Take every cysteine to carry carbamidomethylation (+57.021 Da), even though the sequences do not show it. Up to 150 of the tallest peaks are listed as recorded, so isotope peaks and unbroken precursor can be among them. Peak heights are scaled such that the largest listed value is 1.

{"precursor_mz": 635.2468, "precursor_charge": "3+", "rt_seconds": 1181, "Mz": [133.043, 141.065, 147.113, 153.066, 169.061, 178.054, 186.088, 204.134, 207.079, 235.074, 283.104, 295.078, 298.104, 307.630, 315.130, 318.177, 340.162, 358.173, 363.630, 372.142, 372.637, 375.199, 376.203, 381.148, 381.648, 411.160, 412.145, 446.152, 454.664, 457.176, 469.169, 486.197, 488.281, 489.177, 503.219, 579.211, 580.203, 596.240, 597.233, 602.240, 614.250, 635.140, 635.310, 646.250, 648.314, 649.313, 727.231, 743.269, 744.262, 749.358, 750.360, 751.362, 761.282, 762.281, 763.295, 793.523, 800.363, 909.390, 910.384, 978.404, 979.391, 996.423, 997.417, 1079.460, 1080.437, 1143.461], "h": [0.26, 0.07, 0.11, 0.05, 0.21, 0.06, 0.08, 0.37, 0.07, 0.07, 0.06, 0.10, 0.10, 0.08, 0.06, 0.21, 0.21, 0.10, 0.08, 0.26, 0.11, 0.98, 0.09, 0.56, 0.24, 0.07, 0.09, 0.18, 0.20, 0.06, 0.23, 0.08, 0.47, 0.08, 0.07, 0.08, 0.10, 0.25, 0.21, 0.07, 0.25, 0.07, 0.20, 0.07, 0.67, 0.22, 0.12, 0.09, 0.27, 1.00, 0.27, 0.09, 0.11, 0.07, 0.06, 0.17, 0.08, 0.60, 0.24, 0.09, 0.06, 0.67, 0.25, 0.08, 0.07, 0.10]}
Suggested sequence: QGENGQM[Oxidation]M[Oxidation]SCTCLGNGK
Conf.: 0.99
PTMs: oxidation on M7 and oxidation on M8; Elemental formula: C70H118N24O30S4; Calculated monoisotopic mass: 1902.7329 Da; Precursor mass error: -7.5 ppm; Matched intensity: 69%; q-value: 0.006; Source protein: Fibronectin (FN1, P02751); Taxon: Homo sapiens; Precursor neutral mass: 1902.719 Da
Fragment annotation: 147.113 = y1 | 204.134 = y2 | 318.177 = y3 | 375.199 = y4 | 488.281 = y5 | 648.314 = y6 | 749.358 = y7 | 909.390 = y8 | 996.423 = y9 | 1143.461 = y10 | 186.088 = b2 | 315.130 = b3 | 486.197 = b5 | 614.250 = b6 | 761.282 = b7 | 358.173 = y4-NH3 | 978.404 = y9-H2O | 979.391 = y9-NH3 | 1079.460 = y10-CH4SO | 169.061 = b2-NH3 | 298.104 = b3-NH3 | 411.160 = b4-H2O | 412.145 = b4-NH3 | 469.169 = b5-NH3 | 596.240 = b6-H2O | 597.233 = b6-NH3 | 744.262 = b7-NH3 | 207.079 = int(M[Oxidation]S-CO) | 235.074 = int(M[Oxidation]S) | 295.078 = int(M[Oxidation]M[Oxidation]) | 133.043 = imm. C(cam) | 376.203 = y4 isotope | 649.313 = y6 isotope | 750.360 = y7 isotope | 751.362 = y7 2nd isotope | 762.281 = b7 isotope

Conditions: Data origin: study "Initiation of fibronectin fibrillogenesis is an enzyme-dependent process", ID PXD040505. The analysed material came from Homo sapiens. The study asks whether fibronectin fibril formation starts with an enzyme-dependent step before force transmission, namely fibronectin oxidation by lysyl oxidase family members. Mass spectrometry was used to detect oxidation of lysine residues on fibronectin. The digesting enzyme was trypsin. Fragment ions were generated by HCD.